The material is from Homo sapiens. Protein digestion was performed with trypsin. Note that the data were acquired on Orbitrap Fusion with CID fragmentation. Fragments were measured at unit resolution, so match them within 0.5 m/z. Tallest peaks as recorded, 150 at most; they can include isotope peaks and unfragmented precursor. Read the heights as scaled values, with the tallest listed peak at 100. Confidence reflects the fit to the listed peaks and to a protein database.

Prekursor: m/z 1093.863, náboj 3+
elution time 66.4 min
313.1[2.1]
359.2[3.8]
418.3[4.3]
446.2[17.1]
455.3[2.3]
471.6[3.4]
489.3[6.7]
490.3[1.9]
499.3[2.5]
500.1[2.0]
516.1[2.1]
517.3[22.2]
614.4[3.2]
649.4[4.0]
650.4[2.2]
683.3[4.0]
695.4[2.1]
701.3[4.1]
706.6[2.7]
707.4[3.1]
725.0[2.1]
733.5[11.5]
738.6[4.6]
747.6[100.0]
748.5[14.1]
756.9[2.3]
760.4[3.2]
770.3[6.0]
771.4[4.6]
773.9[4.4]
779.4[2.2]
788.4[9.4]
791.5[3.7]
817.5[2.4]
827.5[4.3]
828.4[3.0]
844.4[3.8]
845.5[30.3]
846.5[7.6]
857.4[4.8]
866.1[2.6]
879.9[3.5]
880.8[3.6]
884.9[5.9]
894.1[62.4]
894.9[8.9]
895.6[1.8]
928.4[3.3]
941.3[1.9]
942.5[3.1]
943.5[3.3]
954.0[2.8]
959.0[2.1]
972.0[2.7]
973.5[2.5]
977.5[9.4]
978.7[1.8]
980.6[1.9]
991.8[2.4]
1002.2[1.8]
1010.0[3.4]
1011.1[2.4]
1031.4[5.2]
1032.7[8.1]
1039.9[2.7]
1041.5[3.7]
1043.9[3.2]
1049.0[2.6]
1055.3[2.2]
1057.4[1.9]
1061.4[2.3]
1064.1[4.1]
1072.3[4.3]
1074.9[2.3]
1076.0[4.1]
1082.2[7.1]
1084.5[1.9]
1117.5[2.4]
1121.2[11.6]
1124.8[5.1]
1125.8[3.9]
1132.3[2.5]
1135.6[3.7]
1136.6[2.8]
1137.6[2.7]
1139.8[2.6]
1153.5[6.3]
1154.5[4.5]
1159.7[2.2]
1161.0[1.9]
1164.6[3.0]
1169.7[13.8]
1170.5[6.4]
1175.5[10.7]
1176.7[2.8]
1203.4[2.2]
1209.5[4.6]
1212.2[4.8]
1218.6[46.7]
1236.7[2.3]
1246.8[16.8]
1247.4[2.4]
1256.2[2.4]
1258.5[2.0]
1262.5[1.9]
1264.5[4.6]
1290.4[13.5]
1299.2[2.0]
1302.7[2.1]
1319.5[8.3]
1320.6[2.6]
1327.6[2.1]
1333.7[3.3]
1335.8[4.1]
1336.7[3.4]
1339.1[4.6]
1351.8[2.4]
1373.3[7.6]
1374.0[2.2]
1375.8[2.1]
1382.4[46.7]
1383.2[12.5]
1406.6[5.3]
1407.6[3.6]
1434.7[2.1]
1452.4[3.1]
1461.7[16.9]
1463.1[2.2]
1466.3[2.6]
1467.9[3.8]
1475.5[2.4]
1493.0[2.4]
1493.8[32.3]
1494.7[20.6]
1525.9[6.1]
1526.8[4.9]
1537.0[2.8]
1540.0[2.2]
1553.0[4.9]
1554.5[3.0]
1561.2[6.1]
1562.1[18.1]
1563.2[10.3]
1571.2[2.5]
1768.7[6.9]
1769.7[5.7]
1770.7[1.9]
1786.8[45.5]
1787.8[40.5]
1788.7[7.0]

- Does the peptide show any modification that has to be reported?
  Yep: a TMT 6/10/11-plex tag on the N-terminus, a TMT 6/10/11-plex tag on K11 and carbamidomethylation on C27.

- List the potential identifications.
  (+229.16)-ESAPSSGPPPK(+229.16)PPVSSGSGSSSSSSSC(+57.02)SSR (99%)

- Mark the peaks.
  b1+	359.2
a2+	418.3
b2+	446.2
a3+	489.3
b3+	517.3
b4+	614.4
y6+	683.3
b5+	701.3
y16++ or b11++	747.6
y7+	770.3
b6+	788.4
b7-H2O+	827.5
b7+ or y18++	845.5
y8+	857.4
y19++ or b14++	894.1
b8+	942.5
y10+	1031.4
y21++	1121.2
y22++	1169.7
y12+	1175.5
y12+ isotope	1176.7
y24++ or b23-H2O++	1246.8
y13+	1262.5
y25++ or b24-H2O++	1290.4
y14+	1319.5
y14+ isotope	1320.6
y27++	1382.4
y15+	1406.6
y15+ isotope	1407.6
y29++	1461.7
b11+ or y16+	1493.8
y19+	1786.8
y19+ isotope	1787.8

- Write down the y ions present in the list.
  y6, y7, y8, y10, y12, y13, y14, y15, y19, y21, y22, y27 and y29.

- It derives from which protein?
  Splicing factor, arginine/serine-rich 19 (SCAF1, Q9H7N4), residues 800 to 829.

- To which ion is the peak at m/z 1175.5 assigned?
  m/z 1175.5 represents y12+, namely the last 12 residues (GSSSSSSSCSSR), charge 1+.

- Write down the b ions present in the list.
  b1, b2, b3, b4, b5, b6 and b8.